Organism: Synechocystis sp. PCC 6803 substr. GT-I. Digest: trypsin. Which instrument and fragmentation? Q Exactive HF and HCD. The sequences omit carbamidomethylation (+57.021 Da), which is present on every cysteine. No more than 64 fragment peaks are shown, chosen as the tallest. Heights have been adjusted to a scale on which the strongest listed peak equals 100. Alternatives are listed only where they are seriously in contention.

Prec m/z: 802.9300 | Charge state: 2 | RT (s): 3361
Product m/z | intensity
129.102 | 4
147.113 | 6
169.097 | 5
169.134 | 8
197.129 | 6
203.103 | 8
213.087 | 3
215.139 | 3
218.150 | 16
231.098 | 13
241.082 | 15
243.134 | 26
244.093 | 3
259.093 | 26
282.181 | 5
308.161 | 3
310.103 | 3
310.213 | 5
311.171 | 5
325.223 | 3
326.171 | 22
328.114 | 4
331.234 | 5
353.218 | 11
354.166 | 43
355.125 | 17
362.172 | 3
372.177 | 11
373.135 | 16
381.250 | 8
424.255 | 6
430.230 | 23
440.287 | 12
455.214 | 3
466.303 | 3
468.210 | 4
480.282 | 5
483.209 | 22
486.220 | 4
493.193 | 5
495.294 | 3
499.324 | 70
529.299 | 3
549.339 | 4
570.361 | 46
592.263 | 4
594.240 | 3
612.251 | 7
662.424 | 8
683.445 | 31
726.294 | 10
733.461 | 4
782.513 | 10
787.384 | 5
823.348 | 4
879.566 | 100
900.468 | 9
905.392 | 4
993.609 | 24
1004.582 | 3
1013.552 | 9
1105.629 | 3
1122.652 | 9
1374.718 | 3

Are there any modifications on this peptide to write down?
Affirmative: cyclisation to pyroglutamate on the N-terminus.

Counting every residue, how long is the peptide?
The peptide has 15 residues.

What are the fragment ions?
147.11: y1, 218.15: y2, 331.23: y3, 499.32: y5, 570.36: y6, 683.45: y7, 782.51: y8, 879.57: y9, 440.29: y9++, 993.61: y10, 1122.65: y11, 241.08: b2, 354.17: b3, 483.21: b4, 612.25: b5, 726.29: b6, 823.35: b7, 129.10: y1-H2O, 1105.63: y11-NH3, 594.24: b5-H2O, 905.39: b8-NH3, 213.09: a2, 326.17: a3, 455.21: a4, 169.10: int AP, 169.13: int PV-CO, 197.13: int PV, 215.14: int EI-CO, 243.13: int EI, 244.09: int EN, 259.09: int EE, 282.18: int LAP, 310.21: int PVL, 311.17: int NPV, 353.22: int LAPA, 355.13: int EEN-H2O, 372.18: int EIE, 373.14: int EEN, 381.25: int PVLA, 424.26: int NPVL, 486.22: int IEEN, 549.34: int PVLAPA

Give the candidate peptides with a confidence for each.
{"[-17.0265]-QEIEENPVLAPAIAK": "99%"}
Apparently also in the isolation window: TEFDVILEEVPADK (2+), giving 231.10: b2, 430.23: y4, 493.19: b4, 529.30: y5, 592.26: b5, 787.38: y7, 900.47: y8, 1013.55: y9, 1374.72: y12